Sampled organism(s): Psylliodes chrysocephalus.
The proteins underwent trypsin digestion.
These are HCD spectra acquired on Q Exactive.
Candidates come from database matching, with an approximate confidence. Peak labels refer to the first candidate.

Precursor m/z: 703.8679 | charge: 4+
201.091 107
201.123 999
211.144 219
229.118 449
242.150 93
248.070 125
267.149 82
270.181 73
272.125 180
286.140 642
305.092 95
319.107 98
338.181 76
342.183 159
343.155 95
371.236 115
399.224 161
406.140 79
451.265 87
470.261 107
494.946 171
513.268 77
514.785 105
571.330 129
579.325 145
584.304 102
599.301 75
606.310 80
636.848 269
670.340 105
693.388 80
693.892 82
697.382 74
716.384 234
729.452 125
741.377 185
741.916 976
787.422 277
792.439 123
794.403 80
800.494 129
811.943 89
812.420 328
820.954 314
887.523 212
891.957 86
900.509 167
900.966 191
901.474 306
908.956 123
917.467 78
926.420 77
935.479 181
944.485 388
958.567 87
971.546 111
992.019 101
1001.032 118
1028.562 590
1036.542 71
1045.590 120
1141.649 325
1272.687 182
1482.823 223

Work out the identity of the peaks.
201.123 a2 | 211.144 int(PL) | 229.118 b2 | 242.150 int(QI) | 248.070 int(SC[+57.0215]) | 272.125 int(AEA) | 286.140 b3 | 305.092 int(SC[+57.0215]G) | 319.107 int(C[+57.0215]GT) | 338.181 y2 | 342.183 int(PLM) | 399.224 b4 | 406.140 int(SC[+57.0215]GT) | 451.265 y3 | 470.261 b5 | 494.946 y13+++ | 514.785 y9++ | 571.330 y10++ | 579.325 y4 | 599.301 b6 | 636.848 y11++ | 670.340 b7 | 693.388 y12++ | 693.892 y12++ isotope | 716.384 y5 | 741.377 b8 | 741.916 y13++ | 787.422 y6 | 792.439 y14++ | 794.403 b9-H2O | 811.943 y15-H2O++ | 812.420 b9 | 820.954 y15++ | 891.957 y16-H2O++ | 900.509 y7 | 900.966 y16++ | 901.474 y16++ isotope | 935.479 y17-H2O++ | 944.485 y17++ | 971.546 y8 | 992.019 y18-H2O++ | 1001.032 y18++ | 1028.562 y9 | 1036.542 y19++ | 1141.649 y10 | 1272.687 y11 | 1482.823 y13

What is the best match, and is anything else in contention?
  DLGLAEAAALSC[+57.0215]GTPLMLGALAHQIYR (very strong)

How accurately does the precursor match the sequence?
Error in ppm: +0.5 (calculated m/z 703.8676).